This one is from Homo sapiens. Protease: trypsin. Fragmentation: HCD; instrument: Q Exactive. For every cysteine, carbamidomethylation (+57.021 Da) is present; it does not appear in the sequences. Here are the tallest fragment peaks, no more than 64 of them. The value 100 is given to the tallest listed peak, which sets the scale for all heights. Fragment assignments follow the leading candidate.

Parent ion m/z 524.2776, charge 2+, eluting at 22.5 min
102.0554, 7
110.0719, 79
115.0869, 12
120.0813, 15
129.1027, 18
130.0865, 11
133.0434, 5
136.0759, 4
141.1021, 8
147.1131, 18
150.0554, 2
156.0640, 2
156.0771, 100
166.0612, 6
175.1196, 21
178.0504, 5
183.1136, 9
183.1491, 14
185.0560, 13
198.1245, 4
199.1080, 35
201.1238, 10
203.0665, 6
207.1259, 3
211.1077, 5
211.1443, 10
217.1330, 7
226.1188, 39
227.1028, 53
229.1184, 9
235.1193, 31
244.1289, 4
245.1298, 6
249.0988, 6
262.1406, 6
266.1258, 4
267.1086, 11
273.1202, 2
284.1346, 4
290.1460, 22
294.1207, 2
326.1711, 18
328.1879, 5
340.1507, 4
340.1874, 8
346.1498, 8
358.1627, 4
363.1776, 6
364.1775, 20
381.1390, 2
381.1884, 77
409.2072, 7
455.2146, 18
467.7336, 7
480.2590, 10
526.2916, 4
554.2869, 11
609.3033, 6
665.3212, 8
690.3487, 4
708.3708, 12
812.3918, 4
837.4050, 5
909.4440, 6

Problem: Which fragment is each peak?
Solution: immonium E = 102.06; immonium H = 110.07; y1 = 156.08; a2 = 183.15; b2 = 211.14; y2-H2O = 266.13; y2-NH3 = 267.11; y2 = 284.13; int. PEV = 326.17; int. VEV = 328.19; int. EVE-H2O = 340.15; b3 = 340.19; int. EVE = 358.16; y3-H2O = 363.18; y3 = 381.19; int. PEVE = 455.21; y8^2 = 467.73; y4 = 480.26; int. PEVEV = 554.29; y5 = 609.30; y6-H2O = 690.35; y6 = 708.37; y7 = 837.41

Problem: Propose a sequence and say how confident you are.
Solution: LPEVEVPQH
Conf.: secure, 99%